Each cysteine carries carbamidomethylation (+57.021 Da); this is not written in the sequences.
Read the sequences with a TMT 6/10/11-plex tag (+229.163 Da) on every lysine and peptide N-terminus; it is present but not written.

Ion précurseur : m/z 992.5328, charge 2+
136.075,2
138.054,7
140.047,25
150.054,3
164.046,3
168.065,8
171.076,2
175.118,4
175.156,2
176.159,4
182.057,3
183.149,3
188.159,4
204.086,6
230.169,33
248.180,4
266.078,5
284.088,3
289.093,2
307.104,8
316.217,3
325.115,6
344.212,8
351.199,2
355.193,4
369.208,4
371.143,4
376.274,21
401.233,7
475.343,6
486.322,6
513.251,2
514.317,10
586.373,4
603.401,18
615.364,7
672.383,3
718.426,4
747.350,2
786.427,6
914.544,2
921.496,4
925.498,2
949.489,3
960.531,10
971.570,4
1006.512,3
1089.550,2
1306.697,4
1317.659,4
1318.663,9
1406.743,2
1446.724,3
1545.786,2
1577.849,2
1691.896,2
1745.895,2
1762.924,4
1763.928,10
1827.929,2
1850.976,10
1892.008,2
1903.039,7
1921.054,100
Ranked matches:
1. NGLTGNYGM(ox)LDQVK - 99%
Formula: C80[13C]8H144N20[15N]2O27S; Calculated monoisotopic mass: 1983.0501 Da; Precursor error: +0.5 ppm; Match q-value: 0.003; From protein: Carboxylic ester hydrolase (NEMVEDRAFT_v1g31599, A7RN07); Order not shown by the fragments: M9-L10
Assignments: 376.274 y(1) +K; 475.343 y(2) +V; 603.401 y(3) +Q; 718.426 y(4) +D; 344.212 b(1) +N; 401.233 b(2) +G; 514.317 b(3) +L; 615.364 b(4) +T; 672.383 b(5) +G; 786.427 b(6) +N; 949.489 b(7) +Y; 1006.512 b(8) +G; 586.373 y(3)-NH3; 914.544 y(6)-CH4SO; 960.531 y(6)-H2O; 971.570 y(7)-CH4SO; 1406.743 y(11)-CH4SO; 1089.550 b(9)-CH4SO; 1317.659 b(11)-CH4SO; 316.217 a(1); 486.322 a(3); 921.496 a(7); 136.075 imm(Y); 230.169 tag ion

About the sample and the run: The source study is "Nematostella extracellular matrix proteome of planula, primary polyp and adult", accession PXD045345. This one is from Nematostella vectensis. The peptides come from proteins digested with trypsin. The mass spectrometer was Q Exactive.